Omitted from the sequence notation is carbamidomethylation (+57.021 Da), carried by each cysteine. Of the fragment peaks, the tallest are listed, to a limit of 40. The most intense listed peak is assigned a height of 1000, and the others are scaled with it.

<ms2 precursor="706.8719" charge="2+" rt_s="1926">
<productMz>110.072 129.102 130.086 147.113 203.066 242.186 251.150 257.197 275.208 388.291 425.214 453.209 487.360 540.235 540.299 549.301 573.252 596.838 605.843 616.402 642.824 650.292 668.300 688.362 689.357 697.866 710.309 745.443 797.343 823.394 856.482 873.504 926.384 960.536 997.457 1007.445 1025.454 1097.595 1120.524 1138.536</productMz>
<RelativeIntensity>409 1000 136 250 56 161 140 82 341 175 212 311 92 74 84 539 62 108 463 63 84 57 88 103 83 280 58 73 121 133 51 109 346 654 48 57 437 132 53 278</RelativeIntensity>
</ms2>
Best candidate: SDLHSQEEVLKK
Est. probability: 99%
Mass error: -1.0 ppm | Explained intensity: 93% | Bond coverage: 10 of 11 | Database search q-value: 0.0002 | Protein's organism: Segatella baroniae | Order not fixed by the main ion series: S1-D2
Peaks accounted for: 110.072 -> immonium H; 129.102 -> y1-H2O; 130.086 -> y1-NH3; 147.113 -> y1; 203.066 -> b2; 242.186 -> int. LK; 251.150 -> int. LH; 257.197 -> y2-H2O; 275.208 -> y2; 388.291 -> y3; 425.214 -> a4; 453.209 -> b4; 487.360 -> y4; 540.299 -> y9-H2O++; 549.301 -> y9++; 596.838 -> y10-H2O++; 605.843 -> y10++; 616.402 -> y5; 650.292 -> b6-H2O; 668.300 -> b6; 697.866 -> prec-H2O++; 745.443 -> y6; 797.343 -> b7; 856.482 -> y7-NH3; 873.504 -> y7; 926.384 -> b8; 960.536 -> y8; 997.457 -> a9; 1007.445 -> b9-H2O; 1025.454 -> b9; 1097.595 -> y9; 1120.524 -> b10-H2O; 1138.536 -> b10

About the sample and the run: Source species: Segatella baroniae B14. The sample: strain: B14; material: cells; medium: M2-B. The digestion used trypsin. Data were collected with HCD fragmentation on Q Exactive HF.